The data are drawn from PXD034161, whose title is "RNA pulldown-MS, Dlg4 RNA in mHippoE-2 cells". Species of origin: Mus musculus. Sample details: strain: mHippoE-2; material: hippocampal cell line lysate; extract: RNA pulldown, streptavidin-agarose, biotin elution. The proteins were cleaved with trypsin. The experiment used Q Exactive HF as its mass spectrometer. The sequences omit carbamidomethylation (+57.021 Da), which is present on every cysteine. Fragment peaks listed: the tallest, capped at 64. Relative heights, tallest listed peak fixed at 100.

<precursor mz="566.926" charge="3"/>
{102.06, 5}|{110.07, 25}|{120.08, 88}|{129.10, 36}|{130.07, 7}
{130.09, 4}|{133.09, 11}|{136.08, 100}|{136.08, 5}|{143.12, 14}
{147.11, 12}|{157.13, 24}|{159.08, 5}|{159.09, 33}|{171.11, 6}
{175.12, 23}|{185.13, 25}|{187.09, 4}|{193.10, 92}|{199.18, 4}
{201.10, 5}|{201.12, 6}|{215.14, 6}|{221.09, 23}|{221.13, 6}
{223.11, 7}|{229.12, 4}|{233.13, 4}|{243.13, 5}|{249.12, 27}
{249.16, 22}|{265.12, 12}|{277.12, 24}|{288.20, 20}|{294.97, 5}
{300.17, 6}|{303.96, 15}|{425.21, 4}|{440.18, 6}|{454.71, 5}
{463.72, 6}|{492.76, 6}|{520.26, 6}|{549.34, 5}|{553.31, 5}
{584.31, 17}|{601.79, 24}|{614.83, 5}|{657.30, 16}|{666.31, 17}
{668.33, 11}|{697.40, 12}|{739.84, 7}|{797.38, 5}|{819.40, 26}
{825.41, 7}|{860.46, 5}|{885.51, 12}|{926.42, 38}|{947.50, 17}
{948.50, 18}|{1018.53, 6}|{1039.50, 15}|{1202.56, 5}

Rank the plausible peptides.
GYFEYIEEDKYSR
Posterior probability: 0.99
Other possibilities: none in contention

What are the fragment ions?
102.06 immonium E, 120.08 immonium F, 136.08 immonium Y, 175.12 y1, 193.10 a2, 215.14 internal IE-CO, 221.09 b2, 243.13 internal IE, 249.12 internal FE-CO, 277.12 internal FE, 425.21 y3, 440.18 internal YFE, 454.71 y7-H2O++, 463.72 y7++, 520.26 y8++, 553.31 y4, 601.79 y9++, 657.30 y10-H2O++, 666.31 y10++, 668.33 y5, 739.84 y11++, 797.38 y6, 926.42 y7, 1039.50 y8, 1202.56 y9

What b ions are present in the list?
b2.

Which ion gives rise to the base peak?
That peak, m/z 136.08, is immonium Y: the immonium ion of tyrosine.

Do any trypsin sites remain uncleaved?
The peptide has 1, after K10.

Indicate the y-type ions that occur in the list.
y1, y3, y4, y5, y6, y7, y8, y9, y10 and y11.